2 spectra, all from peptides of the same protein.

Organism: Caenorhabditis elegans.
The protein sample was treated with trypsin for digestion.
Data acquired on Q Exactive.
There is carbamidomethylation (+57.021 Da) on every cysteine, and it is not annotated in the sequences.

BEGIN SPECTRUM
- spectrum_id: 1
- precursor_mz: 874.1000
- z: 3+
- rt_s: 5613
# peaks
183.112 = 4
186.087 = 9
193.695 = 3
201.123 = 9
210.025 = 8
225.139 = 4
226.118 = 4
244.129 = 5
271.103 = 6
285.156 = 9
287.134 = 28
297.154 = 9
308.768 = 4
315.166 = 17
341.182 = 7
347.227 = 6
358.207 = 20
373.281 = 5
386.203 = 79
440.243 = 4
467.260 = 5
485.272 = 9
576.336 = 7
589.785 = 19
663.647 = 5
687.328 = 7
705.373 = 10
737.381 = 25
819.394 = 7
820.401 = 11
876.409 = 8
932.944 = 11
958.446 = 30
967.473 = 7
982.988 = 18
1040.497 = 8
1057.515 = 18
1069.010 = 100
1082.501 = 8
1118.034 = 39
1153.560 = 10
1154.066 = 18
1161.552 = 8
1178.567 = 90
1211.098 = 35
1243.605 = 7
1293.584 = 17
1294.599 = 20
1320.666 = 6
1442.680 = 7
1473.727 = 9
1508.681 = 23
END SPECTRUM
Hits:
- VTNAVGDVIDKSQDPNFDEQTSLK [99%]
Matched peaks:
- b2-H2O, 183.112
- internal NA, 186.087
- b2, 201.123
- internal DK, 244.129
- internal NAV, 285.156
- internal TNA, 287.134
- b3-H2O, 297.154
- b3, 315.166
- y3, 347.227
- a4, 358.207
- b4, 386.203
- b5-H2O, 467.260
- b5, 485.272
- y5, 576.336
- y10(2+), 589.785
- y6, 705.373
- y7, 820.401
- y15(2+), 876.409
- y16(2+), 932.944
- b18(2+), 958.446
- y8, 967.473
- y20(2+), 1118.034
- y21(2+), 1153.560
- y21(2+) isotope, 1154.066
- y10-NH3, 1161.552
- y10, 1178.567
- y11, 1293.584
- y11 isotope, 1294.599
- y13, 1508.681

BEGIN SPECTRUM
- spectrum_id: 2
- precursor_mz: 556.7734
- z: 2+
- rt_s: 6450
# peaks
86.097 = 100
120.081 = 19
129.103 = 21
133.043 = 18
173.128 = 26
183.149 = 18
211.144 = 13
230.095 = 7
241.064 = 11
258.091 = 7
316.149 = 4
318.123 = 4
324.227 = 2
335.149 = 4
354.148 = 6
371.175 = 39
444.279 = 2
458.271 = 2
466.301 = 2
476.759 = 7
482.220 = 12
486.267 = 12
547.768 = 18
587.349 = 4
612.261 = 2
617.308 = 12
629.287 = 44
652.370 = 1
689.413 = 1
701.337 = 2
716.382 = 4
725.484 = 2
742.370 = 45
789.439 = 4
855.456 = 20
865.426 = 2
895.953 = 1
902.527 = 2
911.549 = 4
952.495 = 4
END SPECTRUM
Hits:
- CPIIFFCR [99%]
Matched peaks:
- immonium L/I, 86.097
- immonium F, 120.081
- a1, 133.043
- internal PI-CO, 183.149
- internal PI, 211.144
- a2, 230.095
- b2, 258.091
- y2-NH3, 318.123
- internal PII, 324.227
- y2, 335.149
- b3, 371.175
- y7(2+), 476.759
- y3, 482.220
- precursor-H2O(2+), 547.768
- y4-NH3, 612.261
- y4, 629.287
- y5, 742.370
- y6, 855.456

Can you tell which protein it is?
2-oxoisovalerate dehydrogenase subunit alpha, mitochondrial (bckd-1A, O45924).

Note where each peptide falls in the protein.
VTNAVGDVIDKSQDPNFDEQTSLK (64-87), CPIIFFCR (242-249).

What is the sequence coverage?
They cover 32 of 431 residues (7%).